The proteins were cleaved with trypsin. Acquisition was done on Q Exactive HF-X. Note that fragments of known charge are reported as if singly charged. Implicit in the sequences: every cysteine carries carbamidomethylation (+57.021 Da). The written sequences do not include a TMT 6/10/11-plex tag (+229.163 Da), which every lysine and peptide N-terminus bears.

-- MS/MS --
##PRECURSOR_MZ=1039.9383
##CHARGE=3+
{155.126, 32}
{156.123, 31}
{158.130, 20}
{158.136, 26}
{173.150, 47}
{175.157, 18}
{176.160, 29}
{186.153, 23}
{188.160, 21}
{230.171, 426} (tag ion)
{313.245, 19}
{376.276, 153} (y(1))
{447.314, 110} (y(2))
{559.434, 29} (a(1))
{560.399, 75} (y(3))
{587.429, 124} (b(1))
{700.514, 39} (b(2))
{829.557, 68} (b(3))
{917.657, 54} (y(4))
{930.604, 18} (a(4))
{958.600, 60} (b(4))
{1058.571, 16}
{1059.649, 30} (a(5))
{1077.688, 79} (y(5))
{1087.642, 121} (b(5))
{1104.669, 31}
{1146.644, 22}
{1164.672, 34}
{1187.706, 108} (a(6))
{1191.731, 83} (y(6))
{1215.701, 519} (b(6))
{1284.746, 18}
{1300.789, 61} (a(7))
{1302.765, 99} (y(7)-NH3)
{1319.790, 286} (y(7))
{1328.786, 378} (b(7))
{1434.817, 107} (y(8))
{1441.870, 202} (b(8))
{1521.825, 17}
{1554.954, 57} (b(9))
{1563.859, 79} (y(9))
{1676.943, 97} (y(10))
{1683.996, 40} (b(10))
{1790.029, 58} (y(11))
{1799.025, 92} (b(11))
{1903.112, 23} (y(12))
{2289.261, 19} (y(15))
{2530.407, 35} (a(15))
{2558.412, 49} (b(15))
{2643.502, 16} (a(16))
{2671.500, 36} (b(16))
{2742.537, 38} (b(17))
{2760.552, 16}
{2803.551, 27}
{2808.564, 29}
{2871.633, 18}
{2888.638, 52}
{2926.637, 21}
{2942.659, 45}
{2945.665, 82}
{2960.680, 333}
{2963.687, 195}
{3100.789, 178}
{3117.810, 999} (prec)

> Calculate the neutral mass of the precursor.
It is 3116.793 Da, since (m/z − 1.00728) × 3 gives that value.

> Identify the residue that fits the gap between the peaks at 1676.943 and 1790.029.
Gap 113.086: leucine or isoleucine (L/I), residue mass 113.084.

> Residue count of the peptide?
Number of residues: 18.

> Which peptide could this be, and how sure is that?
KLEEEQIILEDQNCKLAK
Estimated confidence: 99%

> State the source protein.
Myosin-9 (MYH9, P35579), residues 975 to 992.

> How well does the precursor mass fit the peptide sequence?
The theoretical value, m/z 1039.9382, yields a relative error of +0.1 ppm.

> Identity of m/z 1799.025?
The ion at m/z 1799.025 is b(11), corresponding to the first 11 residues (KLEEEQIILED), charge 1+.

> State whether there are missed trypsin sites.
The sequence shows 2: after K1 and K15.